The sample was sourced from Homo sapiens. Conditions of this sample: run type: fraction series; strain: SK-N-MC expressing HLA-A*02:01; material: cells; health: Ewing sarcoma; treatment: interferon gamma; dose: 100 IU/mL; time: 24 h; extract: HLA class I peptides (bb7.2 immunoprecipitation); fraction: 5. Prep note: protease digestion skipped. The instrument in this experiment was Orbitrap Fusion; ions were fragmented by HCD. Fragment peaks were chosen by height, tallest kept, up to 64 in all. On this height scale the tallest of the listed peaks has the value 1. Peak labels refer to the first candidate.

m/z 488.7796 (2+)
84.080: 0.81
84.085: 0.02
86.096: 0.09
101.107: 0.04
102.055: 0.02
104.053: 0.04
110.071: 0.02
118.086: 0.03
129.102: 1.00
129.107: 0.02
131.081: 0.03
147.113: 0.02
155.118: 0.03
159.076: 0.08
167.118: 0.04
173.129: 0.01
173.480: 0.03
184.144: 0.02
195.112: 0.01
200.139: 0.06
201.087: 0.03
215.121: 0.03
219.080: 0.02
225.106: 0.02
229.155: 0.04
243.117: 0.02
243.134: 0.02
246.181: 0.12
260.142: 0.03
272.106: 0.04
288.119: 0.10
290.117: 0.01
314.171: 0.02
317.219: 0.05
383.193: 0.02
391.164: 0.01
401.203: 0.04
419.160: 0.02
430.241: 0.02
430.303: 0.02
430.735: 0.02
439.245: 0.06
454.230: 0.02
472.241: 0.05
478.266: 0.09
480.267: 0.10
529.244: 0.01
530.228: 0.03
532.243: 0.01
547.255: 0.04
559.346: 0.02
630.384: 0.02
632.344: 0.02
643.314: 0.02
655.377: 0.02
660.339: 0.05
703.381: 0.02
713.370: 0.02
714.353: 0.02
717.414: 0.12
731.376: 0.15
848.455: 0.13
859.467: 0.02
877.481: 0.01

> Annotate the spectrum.
y(1) 118.086, y(2) 246.181, y(3) 317.219, y(4) 430.303, y(5) 559.346, y(6) 630.384, y(7) 717.414, y(8) 848.455, b(2) 260.142, b(5) 547.255, b(6) 660.339, b(7) 731.376, b(8) 859.467, b(8)(2+) 430.241, y(2)-NH3 229.155, b(2)-NH3 243.117, b(5)-H2O 529.244, b(5)-NH3 530.228, b(6)-NH3 643.314, b(7)-H2O 713.370, b(7)-NH3 714.353, a(1) 101.107, a(6) 632.344, a(7) 703.381, precursor-NH3(2+) 480.267, internal-MSA-H2O 272.106, internal-SAE 288.119, internal-MSA 290.117, internal-AEL 314.171, internal-SAEL 401.203, internal-MSAE 419.160, Imm-K-NH3 84.080, Imm-L/I 86.096, Imm-E 102.055, Imm-M 104.053

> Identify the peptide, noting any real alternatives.
- KMSAELAKV [99%]

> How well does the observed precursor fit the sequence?
With a calculated m/z of 488.7784, the error comes to +2.4 ppm.

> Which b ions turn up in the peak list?
b2, b5, b6, b7 and b8.

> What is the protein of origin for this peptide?
La-related protein 1 (LARP1, Q6PKG0), residues 670 to 678.

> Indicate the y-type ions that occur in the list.
y1, y2, y3, y4, y5, y6, y7 and y8.